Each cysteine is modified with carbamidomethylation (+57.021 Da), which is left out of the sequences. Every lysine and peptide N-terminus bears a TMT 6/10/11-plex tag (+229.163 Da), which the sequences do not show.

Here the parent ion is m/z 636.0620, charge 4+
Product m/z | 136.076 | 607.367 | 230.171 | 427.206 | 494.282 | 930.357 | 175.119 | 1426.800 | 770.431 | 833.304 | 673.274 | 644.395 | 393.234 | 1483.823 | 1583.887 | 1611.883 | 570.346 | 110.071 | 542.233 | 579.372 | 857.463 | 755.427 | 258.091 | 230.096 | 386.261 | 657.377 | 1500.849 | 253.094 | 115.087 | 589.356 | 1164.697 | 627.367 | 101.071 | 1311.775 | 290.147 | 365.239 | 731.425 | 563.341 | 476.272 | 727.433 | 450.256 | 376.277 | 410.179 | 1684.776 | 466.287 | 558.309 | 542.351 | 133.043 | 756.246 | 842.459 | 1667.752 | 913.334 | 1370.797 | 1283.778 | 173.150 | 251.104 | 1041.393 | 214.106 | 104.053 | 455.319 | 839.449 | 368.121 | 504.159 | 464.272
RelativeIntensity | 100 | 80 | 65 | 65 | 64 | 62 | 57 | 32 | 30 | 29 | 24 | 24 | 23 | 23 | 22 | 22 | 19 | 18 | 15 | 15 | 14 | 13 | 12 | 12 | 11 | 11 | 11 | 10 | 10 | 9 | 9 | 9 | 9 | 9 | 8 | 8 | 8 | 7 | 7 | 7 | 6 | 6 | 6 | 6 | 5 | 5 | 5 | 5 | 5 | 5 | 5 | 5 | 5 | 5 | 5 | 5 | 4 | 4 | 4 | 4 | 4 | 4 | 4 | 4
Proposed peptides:
1. YTIYSPKDGQPCMDHDR: secure, 99%
PTMs: only the fixed ones; Calculated mass: 2540.2194 Da; Explained intensity: 89%; Bond coverage: 15 of 16; Protein's organism: Homo sapiens; Observed mass: 2540.219 Da; Order not shown by the fragments: P6-K7
Fragment assignments: 175.119 is y_1 | 290.147 is y_2 | 427.206 is y_3 | 214.106 is y_3 2+ | 542.233 is y_4 | 673.274 is y_5 | 833.304 is y_6 | 930.357 is y_7 | 1684.776 is y_12 | 393.234 is b_1 | 494.282 is b_2 | 607.367 is b_3 | 770.431 is b_4 | 857.463 is b_5 | 1311.775 is b_7 | 1426.800 is b_8 | 1483.823 is b_9 | 1611.883 is b_10 | 410.179 is y_3-NH3 | 913.334 is y_7-NH3 | 1041.393 is y_8-NH3 | 1667.752 is y_12-NH3 | 476.272 is b_2-H2O | 589.356 is b_3-H2O | 839.449 is b_5-H2O | 365.239 is a_1 | 466.287 is a_2 | 579.372 is a_3 | 1283.778 is a_7 | 1583.887 is a_10 | 230.096 is PC-CO internal | 251.104 is YS internal | 253.094 is DH internal | 258.091 is PC internal | 368.121 is DHD internal | 455.319 is PK internal | 504.159 is PCMD internal | 542.351 is SPK internal | 570.346 is PKD internal | 627.367 is PKDG internal | 657.377 is SPKD internal | 755.427 is PKDGQ internal | 756.246 is PCMDHD internal | 101.071 is immonium Q | 104.053 is immonium M | 110.071 is immonium H | 133.043 is immonium C(cam) | 136.076 is immonium Y | 230.171 is tag ion

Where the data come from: The biological source of the sample is Homo sapiens. Experimental condition: strain: iPSC line with NKX2-1 GFP and SFTPC tdTomato reporters; material: iPSC-derived alveolar epithelial type 2 cells; genotype: doxycycline-inducible KRAS G12D in AAVS1; extract: whole proteome; tmt mix: doxycycline vs vehicle. The digestion used trypsin. Mass spectrometer used: Q Exactive HF-X. Processing: isotope clusters collapsed and converted to charge 1; other peaks left as measured.